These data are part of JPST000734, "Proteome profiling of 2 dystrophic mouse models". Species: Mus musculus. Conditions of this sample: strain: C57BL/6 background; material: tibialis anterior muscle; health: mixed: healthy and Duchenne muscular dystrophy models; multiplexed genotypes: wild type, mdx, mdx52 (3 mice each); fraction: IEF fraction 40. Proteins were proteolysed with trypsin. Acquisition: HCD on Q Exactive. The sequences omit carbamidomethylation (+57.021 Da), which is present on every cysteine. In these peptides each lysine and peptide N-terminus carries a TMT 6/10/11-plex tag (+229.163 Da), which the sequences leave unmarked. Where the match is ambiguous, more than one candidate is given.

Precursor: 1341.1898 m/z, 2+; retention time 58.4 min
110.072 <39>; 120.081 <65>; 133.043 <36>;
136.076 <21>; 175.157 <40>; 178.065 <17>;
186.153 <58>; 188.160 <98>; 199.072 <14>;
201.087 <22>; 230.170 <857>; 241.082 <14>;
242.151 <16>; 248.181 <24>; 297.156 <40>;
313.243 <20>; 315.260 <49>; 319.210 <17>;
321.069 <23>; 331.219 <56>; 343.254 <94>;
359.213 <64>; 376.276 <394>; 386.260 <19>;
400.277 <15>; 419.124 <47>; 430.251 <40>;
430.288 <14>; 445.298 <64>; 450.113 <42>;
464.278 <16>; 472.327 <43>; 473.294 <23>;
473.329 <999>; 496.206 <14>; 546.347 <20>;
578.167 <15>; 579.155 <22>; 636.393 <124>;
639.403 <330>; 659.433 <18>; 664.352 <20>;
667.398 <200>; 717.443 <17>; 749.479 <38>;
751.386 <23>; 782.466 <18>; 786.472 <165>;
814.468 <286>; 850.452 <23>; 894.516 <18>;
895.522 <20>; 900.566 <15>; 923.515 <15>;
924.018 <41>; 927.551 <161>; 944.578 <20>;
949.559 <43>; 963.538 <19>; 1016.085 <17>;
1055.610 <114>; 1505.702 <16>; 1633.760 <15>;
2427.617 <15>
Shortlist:
  LGD[-18.0106]GLFLQCCEEVAELYPK (85%)
Matched intensity: 80%; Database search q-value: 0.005; Protein match: Isocitrate dehydrogenase [NAD] subunit, mitochondrial (Idh3b, Q91VA7); Location: 223-241; Protein's organism: Mus musculus; Observed mass: 2680.365 Da; Stretches of unproven order: D3-L5, C9-E12, A14-E15
Assigned peaks:
y1 376.276
y2 473.329
y3 636.393
y4 749.479
y6 949.559
b1 343.254
b2 400.277
b5 667.398
b6 814.468
b7 927.551
b8 1055.610
b12 1633.760
a1 315.260
a5 639.403
a6 786.472
internal AE 201.087
internal LQ 242.151
internal CC 321.069
internal CEE 419.124
internal CCE 450.113
internal QCCE 578.167
internal CCEE 579.155
F immonium 120.081
C(cam) immonium 133.043
Y immonium 136.076
intact tag 230.170